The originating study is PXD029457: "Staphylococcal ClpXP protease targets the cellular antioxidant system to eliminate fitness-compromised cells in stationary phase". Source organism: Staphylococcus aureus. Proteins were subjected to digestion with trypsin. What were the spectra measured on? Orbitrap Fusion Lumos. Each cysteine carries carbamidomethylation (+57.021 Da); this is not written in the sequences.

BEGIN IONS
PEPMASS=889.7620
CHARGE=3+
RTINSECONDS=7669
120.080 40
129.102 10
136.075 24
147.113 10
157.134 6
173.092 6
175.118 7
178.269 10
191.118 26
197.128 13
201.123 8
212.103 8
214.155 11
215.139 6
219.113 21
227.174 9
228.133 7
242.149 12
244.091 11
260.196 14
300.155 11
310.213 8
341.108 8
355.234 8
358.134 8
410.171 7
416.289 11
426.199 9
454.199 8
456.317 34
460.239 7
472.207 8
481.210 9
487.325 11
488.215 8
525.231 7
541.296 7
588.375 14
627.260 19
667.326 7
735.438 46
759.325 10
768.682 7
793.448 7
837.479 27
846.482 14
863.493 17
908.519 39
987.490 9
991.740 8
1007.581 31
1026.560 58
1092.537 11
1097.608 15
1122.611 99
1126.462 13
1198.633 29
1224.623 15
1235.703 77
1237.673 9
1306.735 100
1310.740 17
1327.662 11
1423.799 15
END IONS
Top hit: AFFDPNTEM(+15.99)GLTETAYQFTAGVLK
Posterior probability: 98%
Alternative assignments: none
Modifications: oxidation on M9
Matched intensity: 34%
Cleavages seen: 13 of 23
Precursor neutral mass: 2666.264 Da
Explained peaks: 120.080 Imm-F, 129.102 y1-H2O, 136.075 Imm-Y, 147.113 y1, 191.118 a2, 219.113 b2, 228.133 internal AGV, 260.196 y2, 410.171 internal FFD, 416.289 y4, 481.210 b4, 487.325 y5, 588.375 y6, 735.438 y7, 846.482 y8-NH3, 863.493 y8, 1026.560 y9, 1097.608 y10, 1126.462 b10, 1198.633 y11